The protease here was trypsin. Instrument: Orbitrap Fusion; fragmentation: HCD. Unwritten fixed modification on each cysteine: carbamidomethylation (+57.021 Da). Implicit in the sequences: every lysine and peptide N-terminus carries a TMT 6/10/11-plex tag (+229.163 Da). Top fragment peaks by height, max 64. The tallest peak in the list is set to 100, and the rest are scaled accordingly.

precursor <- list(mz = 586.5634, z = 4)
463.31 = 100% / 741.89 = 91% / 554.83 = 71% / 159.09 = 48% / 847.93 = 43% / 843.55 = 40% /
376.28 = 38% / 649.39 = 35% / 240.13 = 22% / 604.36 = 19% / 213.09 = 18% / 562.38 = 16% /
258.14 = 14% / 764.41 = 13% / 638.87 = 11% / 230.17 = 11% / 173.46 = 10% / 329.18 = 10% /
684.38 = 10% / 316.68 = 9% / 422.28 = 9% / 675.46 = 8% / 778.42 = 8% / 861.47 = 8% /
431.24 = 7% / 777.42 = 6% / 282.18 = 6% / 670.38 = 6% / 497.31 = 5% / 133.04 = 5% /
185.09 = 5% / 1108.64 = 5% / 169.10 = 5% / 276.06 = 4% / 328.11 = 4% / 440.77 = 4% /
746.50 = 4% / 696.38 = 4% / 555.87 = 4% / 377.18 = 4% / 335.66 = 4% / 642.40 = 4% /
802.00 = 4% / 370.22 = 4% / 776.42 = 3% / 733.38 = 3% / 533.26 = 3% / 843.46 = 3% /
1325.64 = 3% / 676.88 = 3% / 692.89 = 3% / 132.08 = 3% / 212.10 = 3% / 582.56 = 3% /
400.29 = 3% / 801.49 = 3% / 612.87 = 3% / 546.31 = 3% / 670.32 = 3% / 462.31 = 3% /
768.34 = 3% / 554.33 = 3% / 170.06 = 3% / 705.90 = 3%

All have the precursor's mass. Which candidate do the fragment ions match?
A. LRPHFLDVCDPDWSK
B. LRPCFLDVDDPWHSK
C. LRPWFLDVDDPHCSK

LRPHFLDVCDPDWSK, listed as A. b and y ions that find a matching peak: 15 for A, 2 for B and 2 for C.

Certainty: very strong, 99%
Fragment annotation: 463.31 is y2 | 741.89 is b10²⁺ | 554.83 is b7²⁺ | 159.09 is W immonium | 847.93 is b12²⁺ | 376.28 is y1 | 649.39 is y3 | 604.36 is b8²⁺ | 213.09 is int(DP) | 764.41 is y4 | 230.17 is cleaved tag | 684.38 is b9²⁺ | 316.68 is y3-NH3²⁺ | 861.47 is y5 | 431.24 is y5²⁺ | 497.31 is b6²⁺ | 133.04 is C(cam) immonium | 185.09 is int(DP-CO) | 1108.64 is b7 | 276.06 is int(CD) | 328.11 is int(DPD) | 440.77 is b5²⁺ | 370.22 is b7³⁺ | 843.46 is y5-H2O | 546.31 is b7-NH3²⁺